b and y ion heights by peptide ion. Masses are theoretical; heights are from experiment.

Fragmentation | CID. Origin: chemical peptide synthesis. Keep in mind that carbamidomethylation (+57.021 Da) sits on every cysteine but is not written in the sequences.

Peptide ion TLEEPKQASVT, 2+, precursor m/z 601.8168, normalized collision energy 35
• 215.14	11 [b2]
• 219.13	6 [y2]
• 306.17	2 [y3]
• 317.18	1 [y6++]
• 344.18	13 [b3]
• 365.71	2 [y7++]
• 377.20	2 [y4]
• 430.23	1 [y8++]
• 449.24	2 [b8++]
• 473.22	33 [b4]
• 492.75	15 [b9++]
• 494.75	11 [y9++]
• 505.26	1 [y5]
• 542.29	100 [b10++]
• 551.29	3 [y10++]
• 570.28	4 [b5]
• 633.36	1 [y6]
• 698.37	1 [b6]
• 730.41	36 [y7]
• 826.43	3 [b7]
• 859.45	14 [y8]
• 897.47	11 [b8]
• 984.50	28 [b9]
• 988.49	22 [y9]
• 1083.57	13 [b10]
• 1101.58	1 [y10]

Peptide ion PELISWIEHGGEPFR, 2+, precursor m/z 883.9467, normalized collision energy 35
• 322.19	2 [y2]
• 340.19	28 [b3]
• 400.20	1 [y7++]
• 419.24	35 [y3]
• 453.27	15 [b4]
• 521.26	1 [y9++]
• 540.30	12 [b5]
• 548.28	5 [y4]
• 553.29	2 [b9++]
• 605.30	15 [y5]
• 610.31	3 [b11++]
• 614.30	5 [y10++]
• 657.81	15 [y11++]
• 662.33	65 [y6]
• 674.83	2 [b12++]
• 714.36	12 [y12++]
• 723.36	3 [b13++]
• 726.38	17 [b6]
• 770.90	50 [y13++]
• 799.38	73 [y7]
• 835.42	9 [y14++]
• 839.47	13 [b7]
• 928.43	86 [y8]
• 968.51	11 [b8]
• 1041.51	67 [y9]
• 1105.57	40 [b9]
• 1162.59	12 [b10]
• 1219.61	7 [b11]
• 1227.59	48 [y10]
• 1314.62	100 [y11]
• 1348.65	47 [b12]
• 1427.71	16 [y12]
• 1445.71	1 [b13]
• 1540.79	5 [y13]
• 1592.77	7 [b14]
• 1669.83	1 [y14]

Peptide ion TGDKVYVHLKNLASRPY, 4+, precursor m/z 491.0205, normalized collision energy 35
• 159.08	6 [b2]
• 182.08	33 [y1]
• 218.12	1 [y3++]
• 251.14	4 [b5++]
• 274.10	2 [b3]
• 279.13	11 [y2]
• 297.16	2 [y5++]
• 316.85	2 [y8+++]
• 332.67	1 [b6++]
• 338.52	2 [b9+++]
• 353.70	2 [y6++]
• 381.22	1 [b10+++]
• 382.20	2 [b7++]
• 400.23	35 [y10+++]
• 402.20	2 [b4]
• 410.72	2 [y7++]
• 419.23	6 [b11+++]
• 433.25	5 [y11+++]
• 435.24	7 [y3]
• 450.73	23 [b8++]
• 456.93	17 [b12+++]
• 474.77	26 [y8++]
• 480.61	7 [b13+++]
• 501.27	5 [b5]
• 507.27	3 [b9++]
• 522.27	59 [y4]
• 531.31	16 [y9++]
• 561.65	8 [b15+++]
• 563.33	15 [y14+++]
• 571.32	11 [b10++]
• 593.30	100 [y5]
• 599.84	20 [y10++]
• 601.67	15 [y15+++]
• 620.68	23 [y16+++]
• 628.34	10 [b11++]
• 649.37	6 [y11++]
• 664.33	13 [b6]
• 684.89	7 [b12++]
• 706.39	5 [y6]
• 720.40	3 [b13++]
• 730.90	3 [y12++]
• 763.40	8 [b7]
• 780.44	6 [y13++]
• 820.43	5 [y7]
• 844.49	1 [y14++]
• 890.50	1 [b16++]
• 900.46	1 [b8]
• 930.51	1 [y16++]
• 948.53	2 [y8]
• 1013.54	1 [b9]
• 1061.61	1 [y9]

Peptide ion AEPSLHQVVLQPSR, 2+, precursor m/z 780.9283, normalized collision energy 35
• 262.15	1 [y2]
• 298.14	1 [b3]
• 359.20	11 [y3]
• 382.19	1 [b7++]
• 385.17	1 [b4]
• 481.26	1 [b9++]
• 487.26	7 [y4]
• 498.26	1 [b5]
• 532.30	5 [y9++]
• 588.85	2 [y10++]
• 600.35	8 [y5]
• 632.36	1 [y11++]
• 635.31	5 [b6]
• 650.36	1 [b12++]
• 680.89	100 [y12++]
• 699.41	12 [y6]
• 745.41	2 [y13++]
• 763.37	11 [b7]
• 798.48	8 [y7]
• 862.44	6 [b8]
• 926.54	13 [y8]
• 961.51	5 [b9]
• 1063.60	14 [y9]
• 1074.59	7 [b10]
• 1176.68	1 [y10]
• 1202.65	12 [b11]
• 1263.72	1 [y11]
• 1299.71	1 [b12]
• 1360.77	2 [y12]
• 1386.74	1 [b13]

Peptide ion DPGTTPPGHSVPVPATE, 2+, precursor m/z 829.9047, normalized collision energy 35
• 249.11	4 [y2]
• 270.11	3 [b3]
• 320.15	1 [y3]
• 371.16	3 [b4]
• 417.20	64 [y4]
• 472.20	12 [b5]
• 474.21	1 [b10++]
• 497.25	1 [y10++]
• 516.27	1 [y5]
• 523.75	1 [b11++]
• 569.26	1 [b6]
• 572.28	1 [b12++]
• 594.31	1 [y12++]
• 613.32	35 [y6]
• 621.81	3 [b13++]
• 644.83	1 [y13++]
• 666.31	1 [b7]
• 670.34	2 [b14++]
• 695.35	1 [y14++]
• 705.85	12 [b15++]
• 712.39	2 [y7]
• 723.33	1 [b8]
• 723.86	1 [y15++]
• 756.38	18 [b16++]
• 772.39	4 [y16++]
• 799.42	3 [y8]
• 860.39	2 [b9]
• 936.48	1 [y9]
• 947.42	2 [b10]
• 993.50	1 [y10]
• 1046.49	54 [b11]
• 1090.55	3 [y11]
• 1143.54	1 [b12]
• 1187.61	55 [y12]
• 1242.61	100 [b13]
• 1288.65	11 [y13]
• 1339.66	1 [b14]
• 1389.70	1 [y14]
• 1410.70	2 [b15]
• 1446.72	1 [y15]
• 1511.75	1 [b16]